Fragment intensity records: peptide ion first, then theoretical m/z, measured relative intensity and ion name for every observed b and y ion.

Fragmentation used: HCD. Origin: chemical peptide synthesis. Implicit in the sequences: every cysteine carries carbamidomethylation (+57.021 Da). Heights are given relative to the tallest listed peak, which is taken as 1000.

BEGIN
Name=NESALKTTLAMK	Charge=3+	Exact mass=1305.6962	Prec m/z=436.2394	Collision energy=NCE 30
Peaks
peak 147.113 890 = y1
peak 231.641 40 = y4^2+
peak 244.093 320 = b2
peak 278.153 530 = y2
peak 349.190 870 = y3
peak 396.736 300 = y7^2+
peak 453.278 420 = y8^2+
peak 462.274 630 = y4
peak 488.797 430 = y9^2+
peak 532.313 810 = y10^2+
peak 563.322 480 = y5
peak 596.834 160 = y11^2+
peak 643.341 30 = b6
peak 664.370 1000 = y6
peak 792.465 480 = y7
peak 905.549 110 = y8
peak 976.586 40 = y9
END

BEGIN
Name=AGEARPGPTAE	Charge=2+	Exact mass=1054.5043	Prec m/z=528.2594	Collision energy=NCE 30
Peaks
peak 129.066 220 = b2
peak 148.060 1000 = y1
peak 219.098 540 = y2
peak 258.108 230 = b3
peak 320.164 50 = b7^2+
peak 329.146 70 = b4
peak 368.690 120 = b8^2+
peak 417.198 120 = y4
peak 419.214 350 = b9^2+
peak 454.733 220 = b10^2+
peak 485.247 910 = b5
peak 492.741 70 = y10^2+
peak 571.272 680 = y6
peak 727.373 210 = y7
peak 798.410 400 = y8
peak 837.421 680 = b9
peak 908.458 350 = b10
peak 927.453 160 = y9
peak 984.474 130 = y10
END

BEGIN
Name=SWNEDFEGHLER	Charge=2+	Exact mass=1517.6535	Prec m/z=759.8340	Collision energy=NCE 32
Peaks
peak 175.119 390 = y1
peak 274.119 820 = b2
peak 304.162 190 = y2
peak 388.162 170 = b3
peak 417.246 280 = y3
peak 444.222 60 = y7^2+
peak 501.736 20 = y8^2+
peak 517.204 60 = b4
peak 554.305 180 = y4
peak 566.257 60 = y9^2+
peak 611.326 880 = y5
peak 623.278 190 = y10^2+
peak 632.231 30 = b5
peak 740.369 520 = y6
peak 887.437 810 = y7
peak 1002.464 800 = y8
peak 1102.422 30 = b9
peak 1131.506 530 = y9
peak 1245.549 1000 = y10
END

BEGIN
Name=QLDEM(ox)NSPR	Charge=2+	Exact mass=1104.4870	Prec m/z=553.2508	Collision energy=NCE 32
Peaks
peak 175.119 167 = y1
peak 242.150 200 = b2
peak 272.172 867 = y2
peak 310.645 67 = y5^2+
peak 359.204 533 = y3
peak 375.166 67 = y6^2+
peak 432.679 67 = y7^2+
peak 473.247 833 = y4
peak 486.219 67 = b4
peak 489.221 33 = y8^2+
peak 620.282 600 = y5
peak 749.325 300 = y6
peak 864.352 1000 = y7
peak 977.436 133 = y8
END

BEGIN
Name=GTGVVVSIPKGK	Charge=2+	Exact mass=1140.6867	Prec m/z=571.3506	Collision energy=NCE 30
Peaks
peak 147.113 20 = y1
peak 159.076 90 = b2
peak 204.134 100 = y2
peak 216.098 70 = b3
peak 315.166 570 = b4
peak 332.229 40 = y3
peak 364.737 30 = y7^2+
peak 414.235 240 = b5
peak 429.282 1000 = y4
peak 463.805 40 = y9^2+
peak 492.316 150 = y10^2+
peak 513.303 70 = b6
peak 542.366 120 = y5
peak 542.840 30 = y11^2+
peak 600.335 20 = b7
peak 629.398 560 = y6
peak 713.419 10 = b8
peak 728.466 670 = y7
peak 827.535 710 = y8
peak 926.603 20 = y9
peak 983.625 70 = y10
END

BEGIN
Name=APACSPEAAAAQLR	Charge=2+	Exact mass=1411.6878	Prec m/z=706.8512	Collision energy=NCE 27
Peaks
peak 169.097 240 = b2
peak 175.119 50 = y1
peak 240.134 200 = b3
peak 288.203 30 = y2
peak 400.165 250 = b4
peak 416.262 40 = y3
peak 463.756 120 = y9^2+
peak 487.197 310 = b5
peak 487.299 80 = y4
peak 507.272 40 = y10^2+
peak 558.336 120 = y5
peak 587.288 60 = y11^2+
peak 622.806 30 = y12^2+
peak 629.373 130 = y6
peak 671.333 670 = y13^2+
peak 700.410 140 = y7
peak 713.292 60 = b7
peak 784.329 40 = b8
peak 829.453 60 = y8
peak 855.367 40 = b9
peak 926.505 1000 = y9
peak 997.441 10 = b11
peak 1013.537 490 = y10
peak 1125.499 10 = b12
peak 1173.568 220 = y11
peak 1244.605 200 = y12
END

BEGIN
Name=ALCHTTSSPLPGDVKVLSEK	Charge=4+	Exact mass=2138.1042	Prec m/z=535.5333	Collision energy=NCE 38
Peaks
peak 147.113 190 = y1
peak 185.128 90 = b2
peak 276.155 40 = y2
peak 352.221 10 = y6^2+
peak 363.187 170 = y3
peak 401.755 80 = y7^2+
peak 459.269 40 = y8^2+
peak 476.271 160 = y4
peak 482.218 30 = b4
peak 487.779 90 = y9^2+
peak 536.306 1000 = y10^2+
peak 575.340 240 = y5
peak 583.266 80 = b5
peak 592.848 50 = y11^2+
peak 641.374 10 = y12^2+
peak 684.313 60 = b6
peak 703.435 180 = y6
peak 771.345 40 = b7
peak 802.503 120 = y7
peak 858.377 70 = b8
peak 917.530 70 = y8
peak 974.552 180 = y9
peak 1071.604 320 = y10
END

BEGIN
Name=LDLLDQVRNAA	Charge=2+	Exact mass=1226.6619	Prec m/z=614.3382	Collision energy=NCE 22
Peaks
peak 161.092 180 = y2
peak 229.118 390 = b2
peak 275.135 160 = y3
peak 342.202 690 = b3
peak 431.236 460 = y4
peak 455.286 200 = b4
peak 500.283 530 = y9^2+
peak 530.305 320 = y5
peak 534.296 330 = b9^2+
peak 569.814 980 = b10^2+
peak 570.313 790 = b5
peak 658.363 280 = y6
peak 773.390 1000 = y7
peak 797.440 210 = b7
peak 886.474 520 = y8
peak 953.541 170 = b8
peak 999.558 230 = y9
peak 1067.584 150 = b9
peak 1114.585 170 = y10
END

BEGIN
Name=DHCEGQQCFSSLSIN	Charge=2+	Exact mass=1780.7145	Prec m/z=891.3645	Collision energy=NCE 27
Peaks
peak 133.061 1000 = y1
peak 246.145 936 = y2
peak 253.093 237 = b2
peak 333.177 462 = y3
peak 413.124 172 = b3
peak 428.156 75 = b7^2+
peak 446.261 161 = y4
peak 508.171 452 = b8^2+
peak 533.293 86 = y5
peak 542.166 247 = b4
peak 581.706 548 = b9^2+
peak 599.188 172 = b5
peak 620.325 86 = y6
peak 625.222 527 = b10^2+
peak 668.738 237 = b11^2+
peak 725.280 161 = b12^2+
peak 727.246 613 = b6
peak 767.393 75 = y7
peak 768.796 387 = b13^2+
peak 855.305 936 = b7
peak 1015.336 570 = b8
peak 1162.404 581 = b9
peak 1249.436 409 = b10
peak 1336.468 151 = b11
peak 1449.552 151 = b12
END

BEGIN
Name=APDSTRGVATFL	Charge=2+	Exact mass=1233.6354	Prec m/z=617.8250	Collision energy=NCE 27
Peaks
peak 132.102 220 = y1
peak 169.097 110 = b2
peak 279.170 1000 = y2
peak 284.124 100 = b3
peak 380.218 140 = y3
peak 392.701 80 = b8^2+
peak 428.220 120 = b9^2+
peak 451.255 100 = y4
peak 476.267 60 = y9^2+
peak 478.743 430 = b10^2+
peak 552.278 320 = b11^2+
peak 582.306 560 = y11^2+
peak 628.305 30 = b6
peak 763.446 30 = y7
peak 784.395 400 = b8
peak 855.432 410 = b9
peak 864.494 70 = y8
peak 951.526 100 = y9
peak 956.480 830 = b10
peak 1066.553 240 = y10
peak 1103.548 250 = b11
peak 1163.605 40 = y11
END

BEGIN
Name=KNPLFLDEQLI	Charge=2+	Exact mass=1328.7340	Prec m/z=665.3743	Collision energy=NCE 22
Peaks
peak 132.102 120 = y1
peak 243.145 120 = b2
peak 245.186 350 = y2
peak 373.245 40 = y3
peak 453.282 250 = b4
peak 479.256 80 = b8^2+
peak 543.285 500 = b9^2+
peak 599.827 430 = b10^2+
peak 600.350 420 = b5
peak 617.314 50 = y5
peak 713.434 200 = b6
peak 730.398 100 = y6
peak 828.461 130 = b7
peak 877.467 120 = y7
peak 957.504 160 = b8
peak 1085.563 1000 = b9
peak 1087.603 170 = y9
peak 1198.647 220 = b10
END

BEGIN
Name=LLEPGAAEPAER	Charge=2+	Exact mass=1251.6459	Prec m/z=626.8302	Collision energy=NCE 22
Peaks
peak 227.175 250 = b2
peak 356.218 250 = b3
peak 449.225 1000 = y9^2+
peak 472.251 90 = y4
peak 513.746 250 = y10^2+
peak 581.329 30 = b6
peak 601.294 50 = y5
peak 652.366 20 = b7
peak 672.331 80 = y6
peak 743.368 20 = y7
peak 781.409 20 = b8
peak 800.390 30 = y8
peak 897.442 500 = y9
peak 1026.485 60 = y10
END